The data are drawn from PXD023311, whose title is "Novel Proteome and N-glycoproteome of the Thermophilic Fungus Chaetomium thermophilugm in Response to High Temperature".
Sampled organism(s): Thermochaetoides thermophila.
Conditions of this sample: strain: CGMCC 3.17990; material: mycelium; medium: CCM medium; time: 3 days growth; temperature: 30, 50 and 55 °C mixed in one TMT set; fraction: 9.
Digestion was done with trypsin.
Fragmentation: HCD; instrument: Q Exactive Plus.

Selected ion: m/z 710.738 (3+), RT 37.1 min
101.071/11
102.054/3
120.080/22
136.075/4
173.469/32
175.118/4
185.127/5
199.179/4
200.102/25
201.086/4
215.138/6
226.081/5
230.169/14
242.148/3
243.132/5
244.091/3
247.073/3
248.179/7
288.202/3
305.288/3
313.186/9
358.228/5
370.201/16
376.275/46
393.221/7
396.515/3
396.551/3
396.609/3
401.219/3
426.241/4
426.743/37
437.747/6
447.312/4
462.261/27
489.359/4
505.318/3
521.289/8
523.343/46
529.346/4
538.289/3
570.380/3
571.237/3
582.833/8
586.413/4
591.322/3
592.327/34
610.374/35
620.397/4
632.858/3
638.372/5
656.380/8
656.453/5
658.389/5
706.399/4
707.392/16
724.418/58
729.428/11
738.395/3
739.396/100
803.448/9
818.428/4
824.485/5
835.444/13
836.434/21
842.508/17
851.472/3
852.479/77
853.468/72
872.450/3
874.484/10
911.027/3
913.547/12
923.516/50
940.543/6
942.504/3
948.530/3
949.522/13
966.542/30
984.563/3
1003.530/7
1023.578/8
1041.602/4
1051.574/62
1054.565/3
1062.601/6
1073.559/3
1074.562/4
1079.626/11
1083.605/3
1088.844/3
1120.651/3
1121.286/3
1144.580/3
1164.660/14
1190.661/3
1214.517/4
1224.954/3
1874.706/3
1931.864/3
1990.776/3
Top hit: [TMT6plex]-QYAFLAQLLENSFK[TMT6plex] (prob. 0.99)
Mods: a TMT 6/10/11-plex tag on the N-terminus and a TMT 6/10/11-plex tag on K14
Calculated mass: 2129.1927 Da
Intensity explained: 62%
Protein's organism: Chaetomium thermophilum
Order not shown by the fragments: L9-E10
Peaks accounted for: {"b4": 739.396, "b5": 852.479, "b7": 1051.574, "y4": 724.418, "b6": 923.516, "y1": 376.275, "y2": 523.343, "y3": 610.374, "b3": 592.327, "y6": 966.542, "int. AQ": 200.102, "F immonium": 120.080, "y5-NH3": 836.434, "y4-NH3": 707.392, "tag ion": 230.169, "b8": 1164.660, "y6-NH3": 949.522, "y7": 1079.626, "Q immonium": 101.071, "int. LAQ": 313.186, "b2": 521.289, "a7": 1023.578, "int. LE-CO": 215.138, "y7-NH3": 1062.601, "int. LE": 243.132, "a5": 824.485, "int. LA": 185.127, "b1": 358.228, "int. EN-H2O": 226.081, "Y immonium": 136.075, "E immonium": 102.054, "y6-H2O": 948.530, "y8-NH3": 1190.661, "int. QL": 242.148, "int. EN": 244.091}